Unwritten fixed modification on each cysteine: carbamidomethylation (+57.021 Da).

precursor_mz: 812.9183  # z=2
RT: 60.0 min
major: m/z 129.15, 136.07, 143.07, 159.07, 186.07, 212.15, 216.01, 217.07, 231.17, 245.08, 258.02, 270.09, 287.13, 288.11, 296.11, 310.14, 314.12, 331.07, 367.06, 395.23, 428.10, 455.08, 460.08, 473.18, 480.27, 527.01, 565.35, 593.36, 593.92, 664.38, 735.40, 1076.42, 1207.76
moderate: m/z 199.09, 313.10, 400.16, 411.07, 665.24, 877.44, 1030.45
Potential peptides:
1) NTDAAAALLASHAIQGT [85%]
Cleavages seen: 4 of 16
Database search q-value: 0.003
Neutral mass: 1623.822 Da
Termini: one end was not made by the enzyme
Order taken from the database: N1-T2, A6-A13, I14-T17
Peak annotations: 216.01 b2+, 331.07 b3+, 1207.76 b13+, 473.18 b5+, 455.08 b5-H2O+, 314.12 b3-NH3+, 313.10 b3-H2O+, 199.09 b2-NH3+

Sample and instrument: Peptides were generated by digestion with trypsin. Acquired with HCD fragmentation. The fragment scans are low resolution (about ±0.5 m/z).